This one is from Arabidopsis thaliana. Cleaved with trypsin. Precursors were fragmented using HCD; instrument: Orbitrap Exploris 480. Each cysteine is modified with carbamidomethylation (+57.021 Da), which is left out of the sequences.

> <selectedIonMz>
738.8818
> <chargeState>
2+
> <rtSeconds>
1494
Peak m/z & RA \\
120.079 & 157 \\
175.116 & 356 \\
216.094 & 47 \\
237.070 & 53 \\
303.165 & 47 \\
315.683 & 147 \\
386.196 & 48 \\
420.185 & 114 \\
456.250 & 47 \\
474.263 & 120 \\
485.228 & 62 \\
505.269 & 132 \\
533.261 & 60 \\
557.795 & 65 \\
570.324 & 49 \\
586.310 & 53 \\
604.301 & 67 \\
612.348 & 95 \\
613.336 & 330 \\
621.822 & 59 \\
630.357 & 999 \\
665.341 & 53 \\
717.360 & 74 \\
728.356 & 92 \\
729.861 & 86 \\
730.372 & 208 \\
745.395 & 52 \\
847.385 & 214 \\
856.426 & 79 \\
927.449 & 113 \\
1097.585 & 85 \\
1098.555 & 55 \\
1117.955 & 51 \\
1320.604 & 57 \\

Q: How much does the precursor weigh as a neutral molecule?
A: It is 1475.749 Da, since (m/z − 1.00728) × 2 gives that value.

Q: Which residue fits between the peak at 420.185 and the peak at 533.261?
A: A gap of 113.076 fits leucine or isoleucine (L/I), residue mass 113.084.

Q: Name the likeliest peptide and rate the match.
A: FSQGLAQDPTTRR (prob. 99%)

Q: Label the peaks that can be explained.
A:
| m/z | ion |
|---|---|
| 630.357 | y5 |
| 175.116 | y1 |
| 613.336 | y5-NH3 |
| 847.385 | b8 |
| 730.372 | parent-NH3 2+ |
| 120.079 | Imm-F |
| 505.269 | a5 |
| 420.185 | b4 |
| 927.449 | y8-NH3 |
| 612.348 | y5-H2O |
| 728.356 | y6-NH3 |
| 729.861 | parent-H2O 2+ |
| 856.426 | y7-NH3 |
| 604.301 | b6 |
| 557.795 | y10 2+ |
| 533.261 | b5 |
| 621.822 | y11 2+ |
| 665.341 | y12 2+ |
| 745.395 | y6 |
| 386.196 | int(SQGL) |
| 216.094 | int(SQ) |
| 456.250 | int(PTTR) |

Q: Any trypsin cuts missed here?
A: After R12; 1 in total.

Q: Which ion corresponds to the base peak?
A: m/z: 630.357 | Ion: y5 | Description: the last 5 residues (PTTRR), charge 1+